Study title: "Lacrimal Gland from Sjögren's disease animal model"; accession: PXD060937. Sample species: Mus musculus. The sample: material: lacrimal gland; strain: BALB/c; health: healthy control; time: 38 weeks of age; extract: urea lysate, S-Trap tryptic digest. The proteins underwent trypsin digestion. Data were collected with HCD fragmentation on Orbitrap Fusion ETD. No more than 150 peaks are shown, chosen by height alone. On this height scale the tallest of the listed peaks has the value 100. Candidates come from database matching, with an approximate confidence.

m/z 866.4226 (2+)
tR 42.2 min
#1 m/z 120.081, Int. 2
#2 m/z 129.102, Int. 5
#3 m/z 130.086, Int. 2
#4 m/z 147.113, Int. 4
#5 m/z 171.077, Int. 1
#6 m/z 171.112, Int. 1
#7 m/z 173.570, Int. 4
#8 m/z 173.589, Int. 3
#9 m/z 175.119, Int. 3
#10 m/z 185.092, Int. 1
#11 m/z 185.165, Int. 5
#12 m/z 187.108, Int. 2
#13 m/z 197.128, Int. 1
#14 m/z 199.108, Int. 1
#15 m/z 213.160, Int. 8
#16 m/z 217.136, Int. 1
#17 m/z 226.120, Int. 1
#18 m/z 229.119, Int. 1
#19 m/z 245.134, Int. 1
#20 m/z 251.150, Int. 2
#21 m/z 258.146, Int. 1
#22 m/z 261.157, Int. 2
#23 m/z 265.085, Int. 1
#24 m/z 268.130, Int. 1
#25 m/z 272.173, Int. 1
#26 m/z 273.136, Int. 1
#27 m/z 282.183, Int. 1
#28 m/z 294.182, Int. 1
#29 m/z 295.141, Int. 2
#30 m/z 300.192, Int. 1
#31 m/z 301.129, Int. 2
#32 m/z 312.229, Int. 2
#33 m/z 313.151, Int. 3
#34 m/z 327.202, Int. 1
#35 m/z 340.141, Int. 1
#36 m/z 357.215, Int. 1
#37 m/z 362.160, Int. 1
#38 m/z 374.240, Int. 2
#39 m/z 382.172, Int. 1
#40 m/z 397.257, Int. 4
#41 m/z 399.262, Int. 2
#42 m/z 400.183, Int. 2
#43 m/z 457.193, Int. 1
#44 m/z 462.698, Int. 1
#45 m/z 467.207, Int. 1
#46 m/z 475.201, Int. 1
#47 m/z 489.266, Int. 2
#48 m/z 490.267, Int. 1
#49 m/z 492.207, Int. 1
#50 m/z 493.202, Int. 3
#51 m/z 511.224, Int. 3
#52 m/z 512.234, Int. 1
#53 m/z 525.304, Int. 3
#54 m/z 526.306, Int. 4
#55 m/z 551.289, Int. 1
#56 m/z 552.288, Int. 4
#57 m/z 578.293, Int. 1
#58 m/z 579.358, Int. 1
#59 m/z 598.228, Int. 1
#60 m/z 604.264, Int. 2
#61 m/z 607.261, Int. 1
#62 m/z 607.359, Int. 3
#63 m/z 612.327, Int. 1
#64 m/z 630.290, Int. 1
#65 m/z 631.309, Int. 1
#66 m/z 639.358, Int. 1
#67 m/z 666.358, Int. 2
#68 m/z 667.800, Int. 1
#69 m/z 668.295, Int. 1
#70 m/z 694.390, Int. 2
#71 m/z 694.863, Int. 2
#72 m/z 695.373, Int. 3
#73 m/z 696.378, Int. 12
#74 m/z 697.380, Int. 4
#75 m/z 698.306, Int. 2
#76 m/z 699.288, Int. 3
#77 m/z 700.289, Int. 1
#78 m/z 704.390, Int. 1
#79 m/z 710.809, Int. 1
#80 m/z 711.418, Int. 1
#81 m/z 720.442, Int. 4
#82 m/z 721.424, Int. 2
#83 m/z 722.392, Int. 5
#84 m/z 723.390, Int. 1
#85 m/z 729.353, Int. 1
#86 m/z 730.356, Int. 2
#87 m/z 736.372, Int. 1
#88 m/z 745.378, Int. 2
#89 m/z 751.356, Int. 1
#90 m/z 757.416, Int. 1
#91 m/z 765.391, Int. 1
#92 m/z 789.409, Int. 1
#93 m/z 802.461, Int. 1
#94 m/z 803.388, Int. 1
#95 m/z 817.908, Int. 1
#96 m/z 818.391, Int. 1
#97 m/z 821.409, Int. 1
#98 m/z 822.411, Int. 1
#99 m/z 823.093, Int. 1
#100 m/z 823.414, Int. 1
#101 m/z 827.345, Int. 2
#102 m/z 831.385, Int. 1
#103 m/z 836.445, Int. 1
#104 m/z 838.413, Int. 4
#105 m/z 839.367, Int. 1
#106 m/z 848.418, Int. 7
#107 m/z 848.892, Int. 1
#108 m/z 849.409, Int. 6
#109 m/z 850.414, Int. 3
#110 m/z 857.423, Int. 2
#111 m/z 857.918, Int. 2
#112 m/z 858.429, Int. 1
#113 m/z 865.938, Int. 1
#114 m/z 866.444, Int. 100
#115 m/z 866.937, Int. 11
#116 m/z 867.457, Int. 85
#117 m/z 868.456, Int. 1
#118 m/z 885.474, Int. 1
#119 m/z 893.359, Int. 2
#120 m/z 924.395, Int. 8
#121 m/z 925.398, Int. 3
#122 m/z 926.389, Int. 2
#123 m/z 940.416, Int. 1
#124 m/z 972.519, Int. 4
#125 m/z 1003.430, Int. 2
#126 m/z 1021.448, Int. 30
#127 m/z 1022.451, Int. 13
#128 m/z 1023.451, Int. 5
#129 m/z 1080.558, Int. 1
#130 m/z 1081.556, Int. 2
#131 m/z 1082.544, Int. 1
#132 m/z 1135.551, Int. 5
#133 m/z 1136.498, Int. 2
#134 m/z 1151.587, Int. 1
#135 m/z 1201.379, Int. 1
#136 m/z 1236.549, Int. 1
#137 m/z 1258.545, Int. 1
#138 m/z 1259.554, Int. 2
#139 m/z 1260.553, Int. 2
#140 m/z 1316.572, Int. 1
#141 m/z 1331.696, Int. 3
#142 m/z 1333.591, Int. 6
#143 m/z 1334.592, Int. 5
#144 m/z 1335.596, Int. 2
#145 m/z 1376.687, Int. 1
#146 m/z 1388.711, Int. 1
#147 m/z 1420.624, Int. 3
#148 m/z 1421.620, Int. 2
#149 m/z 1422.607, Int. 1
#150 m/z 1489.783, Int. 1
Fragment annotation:
y1 +K: 147.113
y5: 598.228
y6 +T: 699.288
y8 +GA: 827.345
y9 +P: 924.395
y9^2: 462.698
y10 +P: 1021.448
y10^2: 511.224
y12 +TN: 1236.549
y13 +P: 1333.591
y14 +S: 1420.624
y14^2: 710.809
b2 +VL: 213.160
b3 +V: 312.229
b4 +S: 399.262
b7 +PTN: 711.418
y1-H2O: 129.102
y1-NH3: 130.086
y2-NH3: 258.146
y10-H2O: 1003.430
y13-NH3: 1316.572
y15-H2O^2: 751.356
b6-H2O: 579.358
b7-NH3: 694.390
a2: 185.165
precursor-H2O^2: 857.423
internal PGA: 226.120
internal LVS-H2O: 282.183
internal PTN-H2O: 295.141
internal LVS: 300.192
internal PTN: 313.151
internal SPTN: 400.183
y6 M+1: 700.289
precursor-H2O^2 M+1: 857.918
y9 M+1: 925.398
y10 M+1: 1022.451
y10 M+2: 1023.451
y13 M+1: 1334.592
y13 M+2: 1335.596
y14 M+1: 1421.620
Possible sequences:
1. VLVSPTNPPGATSSC(mmts)QK, 99%
PTMs: methylthio (MMTS) blocking on C15
Formula: C72H122N20O25S2
Theoretical neutral mass: 1730.8331 Da
Explained intensity: 26%
Bonds covered: 10 of 16
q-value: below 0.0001
Precursor neutral mass: 1730.831 Da
Order taken from the database: V1-L2, T6-N7, G10-A11, S13-Q16